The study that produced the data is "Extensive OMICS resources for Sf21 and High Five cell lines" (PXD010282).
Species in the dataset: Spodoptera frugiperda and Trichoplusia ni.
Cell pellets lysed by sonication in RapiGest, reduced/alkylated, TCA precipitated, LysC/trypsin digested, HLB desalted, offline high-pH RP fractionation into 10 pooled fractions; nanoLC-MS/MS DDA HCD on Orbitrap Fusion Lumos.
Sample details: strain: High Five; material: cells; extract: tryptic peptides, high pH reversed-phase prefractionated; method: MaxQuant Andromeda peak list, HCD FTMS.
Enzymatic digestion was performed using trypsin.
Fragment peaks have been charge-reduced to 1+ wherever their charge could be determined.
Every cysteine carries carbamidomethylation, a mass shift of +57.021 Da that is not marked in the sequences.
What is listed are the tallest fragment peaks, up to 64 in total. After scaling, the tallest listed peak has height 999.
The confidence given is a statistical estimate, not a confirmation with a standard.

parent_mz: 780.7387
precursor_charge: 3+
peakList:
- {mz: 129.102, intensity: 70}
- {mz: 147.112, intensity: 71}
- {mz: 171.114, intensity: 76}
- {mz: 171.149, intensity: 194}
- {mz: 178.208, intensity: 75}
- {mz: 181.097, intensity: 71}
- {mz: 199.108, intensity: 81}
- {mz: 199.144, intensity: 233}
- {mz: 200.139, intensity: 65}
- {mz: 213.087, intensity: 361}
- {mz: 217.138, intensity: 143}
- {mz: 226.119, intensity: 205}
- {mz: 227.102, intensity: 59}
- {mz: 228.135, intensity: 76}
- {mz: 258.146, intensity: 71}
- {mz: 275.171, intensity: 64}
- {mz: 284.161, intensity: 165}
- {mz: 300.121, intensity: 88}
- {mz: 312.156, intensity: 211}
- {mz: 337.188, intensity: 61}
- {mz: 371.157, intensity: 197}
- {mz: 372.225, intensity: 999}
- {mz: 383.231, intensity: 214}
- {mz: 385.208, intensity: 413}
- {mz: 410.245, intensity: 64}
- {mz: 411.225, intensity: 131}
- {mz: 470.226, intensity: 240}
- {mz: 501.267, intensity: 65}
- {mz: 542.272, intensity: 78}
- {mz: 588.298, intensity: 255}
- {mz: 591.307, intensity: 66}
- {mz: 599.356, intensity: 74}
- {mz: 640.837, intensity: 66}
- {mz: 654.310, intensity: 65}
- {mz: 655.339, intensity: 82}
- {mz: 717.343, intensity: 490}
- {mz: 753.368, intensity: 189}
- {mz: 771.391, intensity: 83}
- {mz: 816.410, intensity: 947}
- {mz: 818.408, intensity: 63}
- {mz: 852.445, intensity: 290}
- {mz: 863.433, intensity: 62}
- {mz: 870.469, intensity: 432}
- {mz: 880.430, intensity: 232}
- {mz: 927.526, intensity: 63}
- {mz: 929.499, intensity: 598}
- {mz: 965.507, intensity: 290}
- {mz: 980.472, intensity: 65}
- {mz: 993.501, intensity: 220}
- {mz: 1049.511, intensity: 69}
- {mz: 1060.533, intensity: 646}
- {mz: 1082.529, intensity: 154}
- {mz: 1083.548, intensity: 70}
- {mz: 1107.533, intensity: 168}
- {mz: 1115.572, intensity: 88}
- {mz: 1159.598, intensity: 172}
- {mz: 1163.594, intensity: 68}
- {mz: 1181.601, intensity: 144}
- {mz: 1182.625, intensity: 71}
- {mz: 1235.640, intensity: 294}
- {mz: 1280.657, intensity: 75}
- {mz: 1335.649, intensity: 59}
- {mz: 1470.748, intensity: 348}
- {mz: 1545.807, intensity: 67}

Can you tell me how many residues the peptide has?
Residue count: 22.

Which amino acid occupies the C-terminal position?
Lysine (K).

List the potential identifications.
  VVTTPSDAVPDVVMIVESEPQK: high, 99%

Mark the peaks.
129.102  y1-H2O
147.112  y1
171.114  int(AV)
171.149  a2
181.097  int(TP-H2O)
199.108  int(TP)
199.144  b2
213.087  int(PD)
226.119  int(PQ)
227.102  int(EP)
258.146  y2-NH3
275.171  y2
300.121  int(PSD)
312.156  int(VPD)
371.157  int(PSDA)
372.225  y3
383.231  b4-H2O
411.225  int(VPDV)
470.226  int(PSDAV)
501.267  y4
588.298  y5
717.343  y6
753.368  b8-H2O
771.391  b8
816.410  y7
852.445  b9-H2O
870.469  b9
929.499  y8
1060.533  y9
1082.529  b11
1159.598  y10
1163.594  b12-H2O
1181.601  b12
1280.657  b13
1470.748  y13

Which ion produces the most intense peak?
At m/z 372.225: y3, corresponding to the last 3 residues (PQK), charge 1+.

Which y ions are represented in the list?
y1, y2, y3, y4, y5, y6, y7, y8, y9, y10 and y13.

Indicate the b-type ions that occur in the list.
b2, b8, b9, b11, b12 and b13.

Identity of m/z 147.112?
m/z 147.112, ion y1, the last residue (K), charge 1+.